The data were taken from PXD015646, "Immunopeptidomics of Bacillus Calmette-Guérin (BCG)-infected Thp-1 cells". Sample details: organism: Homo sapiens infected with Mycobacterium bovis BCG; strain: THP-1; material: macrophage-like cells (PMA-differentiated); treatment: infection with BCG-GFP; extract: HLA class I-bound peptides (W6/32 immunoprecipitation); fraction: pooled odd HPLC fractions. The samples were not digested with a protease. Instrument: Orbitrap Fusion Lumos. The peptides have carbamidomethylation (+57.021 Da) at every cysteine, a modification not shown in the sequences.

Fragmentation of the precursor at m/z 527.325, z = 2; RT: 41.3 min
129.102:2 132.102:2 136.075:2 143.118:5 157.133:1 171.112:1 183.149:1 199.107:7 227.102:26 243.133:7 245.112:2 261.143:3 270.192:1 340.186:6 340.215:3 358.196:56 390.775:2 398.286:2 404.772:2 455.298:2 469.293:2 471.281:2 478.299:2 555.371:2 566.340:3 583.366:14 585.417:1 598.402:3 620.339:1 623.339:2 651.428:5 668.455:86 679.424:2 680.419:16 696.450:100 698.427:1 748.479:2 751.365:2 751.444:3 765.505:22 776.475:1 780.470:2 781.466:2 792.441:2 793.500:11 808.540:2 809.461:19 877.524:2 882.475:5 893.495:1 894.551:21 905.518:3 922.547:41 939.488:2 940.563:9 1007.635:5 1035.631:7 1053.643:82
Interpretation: RLKGQIPEI (99%)
Modified residues: none
Elemental formula: C47H84N14O13
Monoisotopic mass: 1052.6342 Da
Intensity explained: 81%
Source protein: Prefoldin subunit 3 (VBP1, P61758)
Location: 73-81
Observed mass: 1052.635 Da
Residues the ladder does not order: R1-L2, G4-Q5
Fragment ions:
129.102 2 ?
132.102 2 y1
136.075 2 ?
143.118 5 ?
157.133 1 ?
171.112 1 ?
183.149 1 ?
199.107 7 int PE-28
227.102 26 int PE
243.133 7 y2-18
245.112 2 ?
261.143 3 y2
270.192 1 b2
340.186 6 y3-18
340.215 3 b6-17^2
358.196 56 y3
390.775 2 ?
398.286 2 b3
404.772 2 ?
455.298 2 ?
469.293 2 ?
471.281 2 y4
478.299 2 ?
555.371 2 a5
566.340 3 b5-17
583.366 14 b5
585.417 1 ?
598.402 3 ?
620.339 1 ?
623.339 2 ?
651.428 5 ?
668.455 86 a6
679.424 2 b6-17
680.419 16 ?
696.450 100 b6
698.427 1 ?
748.479 2 ?
751.365 2 ?
751.444 3 ?
765.505 22 a7
776.475 1 b7-17
780.470 2 ?
781.466 2 ?
792.441 2 ?
793.500 11 b7
808.540 2 ?
809.461 19 ?
877.524 2 ?
882.475 5 ?
893.495 1 ?
894.551 21 a8
905.518 3 b8-17
922.547 41 b8
939.488 2 ?
940.563 9 ?
1007.635 5 ?
1035.631 7 ?
1053.643 82 parent